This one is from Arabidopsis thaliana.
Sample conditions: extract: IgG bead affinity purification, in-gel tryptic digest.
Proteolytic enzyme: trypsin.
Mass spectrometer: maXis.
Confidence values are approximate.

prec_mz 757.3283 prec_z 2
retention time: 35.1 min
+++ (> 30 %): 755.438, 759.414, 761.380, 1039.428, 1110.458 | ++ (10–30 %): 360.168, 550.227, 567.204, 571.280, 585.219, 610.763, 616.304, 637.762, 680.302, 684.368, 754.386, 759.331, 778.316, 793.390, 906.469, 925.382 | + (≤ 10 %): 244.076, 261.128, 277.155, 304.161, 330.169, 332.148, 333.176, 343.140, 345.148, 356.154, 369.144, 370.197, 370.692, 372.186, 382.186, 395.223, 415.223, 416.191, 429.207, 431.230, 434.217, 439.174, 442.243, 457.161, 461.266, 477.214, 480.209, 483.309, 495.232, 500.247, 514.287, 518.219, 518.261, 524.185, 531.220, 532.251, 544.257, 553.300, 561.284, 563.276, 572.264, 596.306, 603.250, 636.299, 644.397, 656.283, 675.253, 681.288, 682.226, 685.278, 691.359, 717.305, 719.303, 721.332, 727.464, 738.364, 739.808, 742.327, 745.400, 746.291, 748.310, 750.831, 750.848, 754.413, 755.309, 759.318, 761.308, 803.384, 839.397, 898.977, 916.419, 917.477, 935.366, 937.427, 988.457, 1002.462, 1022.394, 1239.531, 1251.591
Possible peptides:
1. GFAQANFNNDMER, probability 0.99
Modified residues: none | Precursor error: +0.3 ppm | Explained intensity: 21% | Bond coverage: 6 of 12 | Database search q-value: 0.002 | Protein match: Importin subunit beta-1 (KPNB1, Q9FJD4) | Precursor neutral mass: 1512.642 Da | Specificity: one end was not made by the enzyme
Matched peaks:
- 304.161: y(2)
- 550.227: y(4)
- 610.763: y(10)-H2O 2+
- 719.303: b(7)-NH3
- 748.310: parent-H2O 2+
- 778.316: y(6)
- 925.382: y(7)
- 1022.394: y(8)-NH3
- 1039.428: y(8)
- 1110.458: y(9)